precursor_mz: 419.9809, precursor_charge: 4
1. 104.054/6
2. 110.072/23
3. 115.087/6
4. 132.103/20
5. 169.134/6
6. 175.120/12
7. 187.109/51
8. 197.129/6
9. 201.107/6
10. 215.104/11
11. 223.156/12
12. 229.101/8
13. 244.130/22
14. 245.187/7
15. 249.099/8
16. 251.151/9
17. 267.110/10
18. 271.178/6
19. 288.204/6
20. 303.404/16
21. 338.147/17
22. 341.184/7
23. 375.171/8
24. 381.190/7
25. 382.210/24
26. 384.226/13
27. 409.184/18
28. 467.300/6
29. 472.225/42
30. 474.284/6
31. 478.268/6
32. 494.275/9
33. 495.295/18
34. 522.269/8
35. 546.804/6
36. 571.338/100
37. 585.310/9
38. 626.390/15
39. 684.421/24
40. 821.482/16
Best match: KDPMIAAEHIPWLR
ID confidence: 0.99
Monoisotopic mass: 1675.8868 Da; Error: +4.6 ppm; Explained intensity: 61%; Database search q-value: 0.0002; Precursor neutral mass: 1675.894 Da; Residues the ladder does not order: K1-D2, A6-E8
Peak annotations:
1. 104.054/6 [imm. M]
2. 110.072/23 [imm. H]
3. 115.087/6 [?]
4. 132.103/20 [?]
5. 169.134/6 [?]
6. 175.120/12 [y1]
7. 187.109/51 [?]
8. 197.129/6 [?]
9. 201.107/6 [int. PM-28]
10. 215.104/11 [?]
11. 223.156/12 [int. HI-28]
12. 229.101/8 [int. PM]
13. 244.130/22 [b2]
14. 245.187/7 [?]
15. 249.099/8 [int. EH-18]
16. 251.151/9 [int. HI]
17. 267.110/10 [int. EH]
18. 271.178/6 [y2-17]
19. 288.204/6 [y2]
20. 303.404/16 [?]
21. 338.147/17 [int. AEH]
22. 341.184/7 [b3]
23. 375.171/8 [?]
24. 381.190/7 [?]
25. 382.210/24 [?]
26. 384.226/13 [?]
27. 409.184/18 [int. AAEH]
28. 467.300/6 [?]
29. 472.225/42 [b4]
30. 474.284/6 [y3]
31. 478.268/6 [?]
32. 494.275/9 [?]
33. 495.295/18 [?]
34. 522.269/8 [?]
35. 546.804/6 [y9(2+)]
36. 571.338/100 [y4]
37. 585.310/9 [b5]
38. 626.390/15 [?]
39. 684.421/24 [y5]
40. 821.482/16 [y6]

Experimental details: The sample originates from Drosophila melanogaster. Proteins were proteolysed with trypsin. Fragmentation technique: HCD.